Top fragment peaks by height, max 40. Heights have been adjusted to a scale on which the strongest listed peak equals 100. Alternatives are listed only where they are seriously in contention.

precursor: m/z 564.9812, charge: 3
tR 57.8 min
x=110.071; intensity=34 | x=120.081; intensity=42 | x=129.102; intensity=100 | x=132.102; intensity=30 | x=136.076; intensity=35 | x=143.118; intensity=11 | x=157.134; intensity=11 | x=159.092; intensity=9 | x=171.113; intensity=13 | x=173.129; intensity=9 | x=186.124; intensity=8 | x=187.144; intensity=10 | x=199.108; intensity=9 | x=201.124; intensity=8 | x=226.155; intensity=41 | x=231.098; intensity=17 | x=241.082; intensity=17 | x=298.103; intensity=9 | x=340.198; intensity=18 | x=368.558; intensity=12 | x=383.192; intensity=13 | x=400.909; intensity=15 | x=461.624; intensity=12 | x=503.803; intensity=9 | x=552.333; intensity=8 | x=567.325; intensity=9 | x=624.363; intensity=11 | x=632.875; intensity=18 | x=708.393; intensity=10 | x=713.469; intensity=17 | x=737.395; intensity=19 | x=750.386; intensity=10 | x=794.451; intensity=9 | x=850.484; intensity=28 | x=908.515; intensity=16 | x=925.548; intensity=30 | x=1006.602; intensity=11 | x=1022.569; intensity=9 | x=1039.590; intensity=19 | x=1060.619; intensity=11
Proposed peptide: EEGLPKNPDLRIAQL (0.90)
Modified residues: none | Molecular formula: C74H125N21O24 | Mass error: +0.7 ppm | Bonds covered: 5 of 14 | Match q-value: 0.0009 | Protein's organism: Homo sapiens | Stretches of unproven order: E1-L4, P5-K6, P8-D9, L10-Q14
What each peak is: 132.102 y1, 925.548 y8, 1039.590 y9, 340.198 int PKN, 632.875 y11(2+), 713.469 y6, 231.098 a2, 241.082 b2-18, 908.515 y8-17, 624.363 y11-17(2+), 750.386 b7-18, 708.393 b13-18(2+), 298.103 b3-18, 1022.569 y9-17

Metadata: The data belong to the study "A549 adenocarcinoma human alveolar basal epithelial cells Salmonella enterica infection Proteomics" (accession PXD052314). Species in the dataset: Escherichia coli and Homo sapiens. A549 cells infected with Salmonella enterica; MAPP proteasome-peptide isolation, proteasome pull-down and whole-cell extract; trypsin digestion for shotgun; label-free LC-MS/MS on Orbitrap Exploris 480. Experimental condition: strain: A549; material: cells. Keep in mind that nobody digested this sample with a protease before measuring it. Mass spectrometer Orbitrap Exploris 480, fragmentation HCD.